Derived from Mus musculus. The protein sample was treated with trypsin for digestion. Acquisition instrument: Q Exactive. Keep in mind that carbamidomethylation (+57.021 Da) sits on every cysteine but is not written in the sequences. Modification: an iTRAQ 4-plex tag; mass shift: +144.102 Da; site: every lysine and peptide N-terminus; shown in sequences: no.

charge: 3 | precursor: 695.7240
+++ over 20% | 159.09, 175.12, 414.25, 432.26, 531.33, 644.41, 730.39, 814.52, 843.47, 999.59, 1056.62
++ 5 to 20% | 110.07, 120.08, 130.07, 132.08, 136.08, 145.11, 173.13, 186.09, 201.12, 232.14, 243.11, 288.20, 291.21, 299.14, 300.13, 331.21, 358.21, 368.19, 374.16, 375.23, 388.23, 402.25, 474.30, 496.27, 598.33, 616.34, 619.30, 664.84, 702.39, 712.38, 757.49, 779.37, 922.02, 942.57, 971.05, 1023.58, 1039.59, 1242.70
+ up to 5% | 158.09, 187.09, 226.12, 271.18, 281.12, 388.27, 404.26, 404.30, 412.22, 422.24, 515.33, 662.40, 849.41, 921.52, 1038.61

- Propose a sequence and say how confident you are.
  SVTPSNLWGGQGLLGVSIR (prob. 99%)

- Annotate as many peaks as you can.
  145.11: tag ion
158.09: y1-NH3+
159.09: W immonium
173.13: int VT-CO
175.12: y1+
186.09: int GQ
201.12: int VT
232.14: b1+
243.11: int GGQ
271.18: y2-NH3+
281.12: int PSN-H2O
288.20: y2+
299.14: int PSN
300.13: int GGQG
331.21: b2+
358.21: y3-NH3+
375.23: y3+
404.26: a3+
412.22: int PSNL
414.25: b3-H2O+
432.26: b3+
474.30: y4+
531.33: y5+
598.33: b5-H2O+
616.34: b5+
644.41: y6+
702.39: a6+
712.38: b6-H2O+
730.39: b6+
757.49: y7+
814.52: y8+
843.47: b7+
942.57: y9+
999.59: y10+
1038.61: y11-H2O+
1039.59: y11-NH3+
1056.62: y11+
1242.70: y12+

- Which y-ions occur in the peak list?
  y1, y2, y3, y4, y5, y6, y7, y8, y9, y10, y11 and y12.